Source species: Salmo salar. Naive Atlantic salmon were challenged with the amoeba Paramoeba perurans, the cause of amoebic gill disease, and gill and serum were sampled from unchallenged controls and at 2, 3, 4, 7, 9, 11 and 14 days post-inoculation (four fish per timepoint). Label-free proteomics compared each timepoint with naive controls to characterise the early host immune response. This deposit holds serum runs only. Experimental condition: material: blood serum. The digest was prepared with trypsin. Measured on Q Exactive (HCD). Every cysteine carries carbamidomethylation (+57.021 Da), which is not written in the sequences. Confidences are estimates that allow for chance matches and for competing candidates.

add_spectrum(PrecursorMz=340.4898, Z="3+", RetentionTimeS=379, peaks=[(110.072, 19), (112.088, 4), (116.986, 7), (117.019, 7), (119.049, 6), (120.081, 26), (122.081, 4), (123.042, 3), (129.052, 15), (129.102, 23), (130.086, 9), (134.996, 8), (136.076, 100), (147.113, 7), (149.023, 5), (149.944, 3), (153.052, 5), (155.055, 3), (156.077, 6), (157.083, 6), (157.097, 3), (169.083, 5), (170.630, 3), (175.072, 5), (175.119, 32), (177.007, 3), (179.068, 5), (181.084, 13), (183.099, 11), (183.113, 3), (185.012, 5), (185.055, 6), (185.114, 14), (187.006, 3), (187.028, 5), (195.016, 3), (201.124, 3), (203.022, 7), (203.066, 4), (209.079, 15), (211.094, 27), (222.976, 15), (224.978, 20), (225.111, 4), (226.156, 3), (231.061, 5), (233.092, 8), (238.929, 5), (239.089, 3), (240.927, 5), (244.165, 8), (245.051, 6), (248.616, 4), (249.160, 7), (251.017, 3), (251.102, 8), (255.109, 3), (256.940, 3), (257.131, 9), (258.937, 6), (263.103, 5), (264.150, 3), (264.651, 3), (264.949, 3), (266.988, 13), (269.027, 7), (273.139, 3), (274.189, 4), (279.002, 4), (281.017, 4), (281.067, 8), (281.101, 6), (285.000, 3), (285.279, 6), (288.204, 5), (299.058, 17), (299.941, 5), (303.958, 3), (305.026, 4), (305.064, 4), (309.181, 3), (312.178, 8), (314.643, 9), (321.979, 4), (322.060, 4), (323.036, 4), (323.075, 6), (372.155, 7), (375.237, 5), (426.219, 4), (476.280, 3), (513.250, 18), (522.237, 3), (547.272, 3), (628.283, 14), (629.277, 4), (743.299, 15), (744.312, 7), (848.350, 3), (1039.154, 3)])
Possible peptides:
1. IYDDSNHR	very high
Modified residues: none; Mass error: +0.7 ppm; Bonds covered: 6 of 7; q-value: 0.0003; Neutral mass: 1018.448 Da
Identified fragments: 110.072 imm H | 112.088 imm R-NH3 | 136.076 imm Y | 175.119 y1 | 248.616 y4-NH3++ | 249.160 a2 | 257.131 y4++ | 312.178 y2 | 314.643 y5++ | 372.155 y6++ | 426.219 y3 | 513.250 y4 | 628.283 y5 | 743.299 y6